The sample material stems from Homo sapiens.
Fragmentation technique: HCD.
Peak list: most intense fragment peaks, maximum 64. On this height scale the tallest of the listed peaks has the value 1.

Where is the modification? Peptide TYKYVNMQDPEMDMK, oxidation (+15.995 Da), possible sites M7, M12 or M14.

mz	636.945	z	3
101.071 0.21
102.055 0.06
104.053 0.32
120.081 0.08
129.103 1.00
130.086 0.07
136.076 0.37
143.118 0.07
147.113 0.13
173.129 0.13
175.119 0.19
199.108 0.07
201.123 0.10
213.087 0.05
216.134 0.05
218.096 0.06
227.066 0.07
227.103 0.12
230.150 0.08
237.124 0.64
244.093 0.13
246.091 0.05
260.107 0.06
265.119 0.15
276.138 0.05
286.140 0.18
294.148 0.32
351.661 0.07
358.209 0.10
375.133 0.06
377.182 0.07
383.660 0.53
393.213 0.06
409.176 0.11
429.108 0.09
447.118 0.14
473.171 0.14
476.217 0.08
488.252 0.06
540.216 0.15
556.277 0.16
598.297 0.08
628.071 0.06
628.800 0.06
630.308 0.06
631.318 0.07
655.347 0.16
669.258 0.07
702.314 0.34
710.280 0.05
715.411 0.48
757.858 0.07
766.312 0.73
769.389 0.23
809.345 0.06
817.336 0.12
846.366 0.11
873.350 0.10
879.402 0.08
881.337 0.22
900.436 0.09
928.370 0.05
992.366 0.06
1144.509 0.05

site: M14 | peptide: TYKYVNMQDPEMDM[+15.9949]K. What is seen for y2+ at 294.148 and y3+ at 409.176 fits M14 and does not fit M12. Ion(s) y2+ at 294.148, y6++ at 383.660 and y6+ at 766.312: match for M14, no match for M7.

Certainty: near certain, 99%
Ion assignments: 101.071 = immonium Q; 102.055 = immonium E; 104.053 = immonium M; 129.103 = y1-H2O+; 130.086 = y1-NH3+; 136.076 = immonium Y; 147.113 = y1+; 199.108 = internal-PE-CO; 213.087 = internal-DP; 218.096 = internal-NM-CO; 227.103 = internal-PE; 230.150 = y2-CH4SO+; 237.124 = a2+; 244.093 = internal-QD; 246.091 = internal-NM; 260.107 = internal-MQ; 265.119 = b2+; 276.138 = y2-H2O+; 294.148 = y2+; 351.661 = y6-CH4SO++; 375.133 = internal-MQD; 377.182 = internal-YVN; 383.660 = y6++; 393.213 = b3+; 409.176 = y3+; 473.171 = internal-DPEM; 476.217 = y4-CH4SO+; 540.216 = y4+; 556.277 = b4+; 655.347 = b5+; 669.258 = y5+; 702.314 = y6-CH4SO+; 766.312 = y6+; 769.389 = b6+; 817.336 = y7-CH4SO+; 873.350 = b14-NH3++; 881.337 = y7+; 900.436 = b7+; 992.366 = y8-NH3+